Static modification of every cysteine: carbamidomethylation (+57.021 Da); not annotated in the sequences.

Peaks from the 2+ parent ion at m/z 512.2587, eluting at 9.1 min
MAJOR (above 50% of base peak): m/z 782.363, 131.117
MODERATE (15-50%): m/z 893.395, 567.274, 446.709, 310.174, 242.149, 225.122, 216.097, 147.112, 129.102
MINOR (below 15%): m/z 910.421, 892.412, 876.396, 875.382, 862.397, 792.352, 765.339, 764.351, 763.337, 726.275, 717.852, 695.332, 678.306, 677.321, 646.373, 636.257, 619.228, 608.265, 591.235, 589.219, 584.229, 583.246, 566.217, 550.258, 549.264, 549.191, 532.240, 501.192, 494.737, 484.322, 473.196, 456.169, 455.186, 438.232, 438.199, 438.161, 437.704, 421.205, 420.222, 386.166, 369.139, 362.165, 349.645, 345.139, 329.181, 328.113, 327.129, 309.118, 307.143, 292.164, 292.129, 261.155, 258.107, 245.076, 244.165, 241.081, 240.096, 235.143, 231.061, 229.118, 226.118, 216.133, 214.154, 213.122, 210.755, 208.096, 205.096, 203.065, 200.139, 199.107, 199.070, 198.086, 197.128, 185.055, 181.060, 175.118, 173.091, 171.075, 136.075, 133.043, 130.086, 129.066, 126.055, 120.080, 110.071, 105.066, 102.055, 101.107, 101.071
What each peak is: y1 +K (147.112); y2 +Y (310.174); y3 +Q (438.232); y4 +E (567.274); y5 +Q (695.332); y6 +S (782.363); y7 +Q (910.421); b2 +LQ (242.149); b3 +S (329.181); y1-H2O (129.102); y1-NH3 (130.086); y2-H2O (292.164); y3-H2O (420.222); y3-NH3 (421.205); y4-H2O (549.264); y5-H2O (677.321); y5-NH3 (678.306); y6-H2O (764.351); y6-NH3 (765.339); y7-H2O (892.412); y7-NH3 (893.395); y7-H2O(2+) (446.709); b2-NH3 (225.122); a2 (214.154); internal QS-H2O (198.086); internal QS (216.097); internal QE-H2O (240.096); internal QE (258.107); internal QY (292.129); internal SQE-H2O (327.129); internal SQE (345.139); internal QEQ (386.166); internal QSQE (473.196); immonium Q (101.071); immonium K (101.107); immonium E (102.055); immonium Y (136.075)
Peptide call: LQSQEQYK (firm)
Modified residues: none; Theoretical neutral mass: 1022.5033 Da; Precursor error: -0.4 ppm; Share of listed intensity explained: 66%; Cleavages seen: 7 of 7

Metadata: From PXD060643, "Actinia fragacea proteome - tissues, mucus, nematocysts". Material from Actinia fragacea was analysed. Experimental condition: extract: SDT buffer protein extract, trypsin digest. Digested with trypsin. What were the spectra measured on? Q Exactive HF.